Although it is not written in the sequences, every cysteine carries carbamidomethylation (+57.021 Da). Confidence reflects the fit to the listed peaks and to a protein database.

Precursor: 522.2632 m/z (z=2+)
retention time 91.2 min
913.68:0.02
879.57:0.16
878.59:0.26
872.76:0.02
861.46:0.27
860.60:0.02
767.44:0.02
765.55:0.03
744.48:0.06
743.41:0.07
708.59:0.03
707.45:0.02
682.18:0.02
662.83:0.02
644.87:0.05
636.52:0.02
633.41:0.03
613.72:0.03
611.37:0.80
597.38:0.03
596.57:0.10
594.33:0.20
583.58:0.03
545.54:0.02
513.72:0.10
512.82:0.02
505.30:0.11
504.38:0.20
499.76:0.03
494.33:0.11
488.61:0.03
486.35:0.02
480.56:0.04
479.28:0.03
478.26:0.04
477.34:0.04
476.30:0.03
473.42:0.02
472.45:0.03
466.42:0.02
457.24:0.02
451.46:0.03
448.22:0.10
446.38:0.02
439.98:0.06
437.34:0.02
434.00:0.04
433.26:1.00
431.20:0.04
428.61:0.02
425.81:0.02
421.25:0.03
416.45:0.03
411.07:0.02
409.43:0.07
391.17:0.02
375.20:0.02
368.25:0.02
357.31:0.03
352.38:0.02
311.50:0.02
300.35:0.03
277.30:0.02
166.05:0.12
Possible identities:
- LYGNYPGLF | 99%
Modifications: none
Formula: C52H70N10O13
Precursor error: -0.5 ppm
Neutral mass: 1042.512 Da
Peptide ends: one end was not made by the enzyme
Stretches of unproven order: L1-N4, P6-G7
Peaks accounted for:
  166.05 y1
  431.20 b4-NH3
  433.26 y4
  448.22 b4
  594.33 b5-NH3
  596.57 y5
  597.38 y5 iso1
  611.37 b5
  765.55 b7
  860.60 b8-H2O
  861.46 b8-NH3
  878.59 b8
  879.57 b8 iso1

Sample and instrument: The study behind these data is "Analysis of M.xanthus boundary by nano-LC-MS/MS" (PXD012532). Organism(s): Myxococcus xanthus DK 1622. Proteins were cut into peptides with trypsin. Instrument: LTQ Orbitrap Velos (fragmentation by CID). Fragment m/z values are accurate only to about 0.5.